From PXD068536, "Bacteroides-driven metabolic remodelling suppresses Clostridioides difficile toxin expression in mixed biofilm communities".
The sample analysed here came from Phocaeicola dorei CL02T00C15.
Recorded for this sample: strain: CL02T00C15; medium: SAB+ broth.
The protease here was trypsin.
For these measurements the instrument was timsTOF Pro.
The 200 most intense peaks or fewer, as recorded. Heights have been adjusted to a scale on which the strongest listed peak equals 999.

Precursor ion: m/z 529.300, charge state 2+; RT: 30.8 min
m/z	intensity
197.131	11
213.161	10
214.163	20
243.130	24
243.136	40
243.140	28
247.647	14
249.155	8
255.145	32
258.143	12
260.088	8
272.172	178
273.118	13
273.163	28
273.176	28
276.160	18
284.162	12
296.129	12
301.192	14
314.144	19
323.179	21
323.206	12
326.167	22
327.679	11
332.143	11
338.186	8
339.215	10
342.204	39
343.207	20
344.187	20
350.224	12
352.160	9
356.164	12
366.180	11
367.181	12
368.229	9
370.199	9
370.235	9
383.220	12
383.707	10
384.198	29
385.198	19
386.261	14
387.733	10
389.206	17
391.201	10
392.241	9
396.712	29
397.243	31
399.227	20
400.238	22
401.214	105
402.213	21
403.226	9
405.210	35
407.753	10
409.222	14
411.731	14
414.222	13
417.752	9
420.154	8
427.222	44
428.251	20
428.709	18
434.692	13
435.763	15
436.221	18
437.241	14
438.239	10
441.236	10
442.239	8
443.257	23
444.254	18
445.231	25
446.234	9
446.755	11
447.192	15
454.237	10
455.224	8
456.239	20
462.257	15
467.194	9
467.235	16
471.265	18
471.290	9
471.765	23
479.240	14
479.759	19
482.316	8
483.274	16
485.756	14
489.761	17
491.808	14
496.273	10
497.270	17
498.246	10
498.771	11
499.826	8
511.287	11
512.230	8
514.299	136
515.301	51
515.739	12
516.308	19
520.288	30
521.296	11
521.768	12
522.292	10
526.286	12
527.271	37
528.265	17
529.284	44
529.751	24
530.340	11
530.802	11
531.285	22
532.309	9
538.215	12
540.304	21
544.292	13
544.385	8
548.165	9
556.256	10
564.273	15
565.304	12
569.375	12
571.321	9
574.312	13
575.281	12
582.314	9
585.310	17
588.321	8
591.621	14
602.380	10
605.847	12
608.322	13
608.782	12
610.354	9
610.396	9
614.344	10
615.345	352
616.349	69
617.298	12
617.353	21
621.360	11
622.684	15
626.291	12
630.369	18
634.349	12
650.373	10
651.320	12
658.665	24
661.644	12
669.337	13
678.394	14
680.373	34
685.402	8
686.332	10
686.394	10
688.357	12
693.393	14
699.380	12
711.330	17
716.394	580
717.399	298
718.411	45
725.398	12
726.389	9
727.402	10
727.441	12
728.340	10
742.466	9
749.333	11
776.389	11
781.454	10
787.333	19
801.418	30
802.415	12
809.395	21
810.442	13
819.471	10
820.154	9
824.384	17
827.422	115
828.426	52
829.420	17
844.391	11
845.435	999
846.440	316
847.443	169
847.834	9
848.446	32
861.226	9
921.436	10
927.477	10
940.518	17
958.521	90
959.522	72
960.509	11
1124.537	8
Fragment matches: [(213.161, "b2"), (243.136, "int. LE"), (255.145, "y2-NH3"), (272.172, "y2"), (273.176, "y2 isotope"), (332.143, "int. ETT"), (342.204, "b3"), (343.207, "b3 isotope"), (401.214, "y3"), (414.222, "y7-H2O++"), (441.236, "int. TIEP"), (445.231, "int. LETT"), (446.234, "int. LETT isotope"), (479.759, "y8++"), (497.270, "y4-NH3"), (514.299, "y4"), (515.301, "y4 isotope"), (516.308, "y4 2nd isotope"), (520.288, "precursor-H2O++"), (526.286, "b5-H2O"), (615.345, "y5"), (616.349, "y5 isotope"), (617.353, "y5 2nd isotope"), (716.394, "y6"), (717.399, "y6 isotope"), (827.422, "y7-H2O"), (828.426, "y7-H2O isotope"), (845.435, "y7"), (846.440, "y7 isotope"), (847.443, "y7 2nd isotope"), (848.446, "y7 3rd isotope"), (940.518, "y8-H2O"), (958.521, "y8"), (959.522, "y8 isotope")]
Leading candidate: VLETTIEPR, probability 0.99
PTMs: none; Chemical formula: C46H80N12O16; Monoisotopic mass: 1056.5815 Da; Share of listed intensity explained: 62%; Backbone bonds with an ion: 7 of 8; Stretches of unproven order: P8-R9